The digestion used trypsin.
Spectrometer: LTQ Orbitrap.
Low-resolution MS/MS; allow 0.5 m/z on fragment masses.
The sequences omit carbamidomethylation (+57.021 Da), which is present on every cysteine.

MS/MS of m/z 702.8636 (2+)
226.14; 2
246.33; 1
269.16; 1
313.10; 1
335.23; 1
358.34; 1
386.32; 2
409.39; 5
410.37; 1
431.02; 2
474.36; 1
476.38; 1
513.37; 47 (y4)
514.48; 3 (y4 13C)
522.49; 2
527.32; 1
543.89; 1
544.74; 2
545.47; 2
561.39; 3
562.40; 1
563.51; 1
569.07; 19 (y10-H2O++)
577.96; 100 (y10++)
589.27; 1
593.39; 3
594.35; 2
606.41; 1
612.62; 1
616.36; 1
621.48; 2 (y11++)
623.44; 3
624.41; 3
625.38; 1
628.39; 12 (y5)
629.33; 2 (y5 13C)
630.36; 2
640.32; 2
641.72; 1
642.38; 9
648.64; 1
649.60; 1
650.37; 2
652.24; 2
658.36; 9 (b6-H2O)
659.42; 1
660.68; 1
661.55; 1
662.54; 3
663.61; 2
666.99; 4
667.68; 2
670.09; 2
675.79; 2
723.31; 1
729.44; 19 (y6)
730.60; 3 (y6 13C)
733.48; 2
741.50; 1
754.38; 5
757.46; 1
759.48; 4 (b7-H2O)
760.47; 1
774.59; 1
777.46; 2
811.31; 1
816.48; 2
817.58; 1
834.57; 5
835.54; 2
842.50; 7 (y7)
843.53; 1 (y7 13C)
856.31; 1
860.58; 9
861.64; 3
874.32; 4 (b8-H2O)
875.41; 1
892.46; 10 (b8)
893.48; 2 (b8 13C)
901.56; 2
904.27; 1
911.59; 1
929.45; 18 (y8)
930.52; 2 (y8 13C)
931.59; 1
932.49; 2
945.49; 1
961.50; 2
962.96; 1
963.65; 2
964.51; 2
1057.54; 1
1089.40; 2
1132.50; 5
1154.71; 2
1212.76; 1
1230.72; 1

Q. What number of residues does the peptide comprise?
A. 12 residues in total.

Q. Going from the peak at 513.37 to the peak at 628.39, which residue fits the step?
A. The difference is 115.02, which corresponds to aspartate (D), residue mass 115.03.

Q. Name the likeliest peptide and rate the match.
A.
1. YSPQSLTDPQIR (firm, 99%)

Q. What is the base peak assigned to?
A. Assignment for m/z 577.96: y10++, i.e. the last 10 residues (PQSLTDPQIR), charge 2+.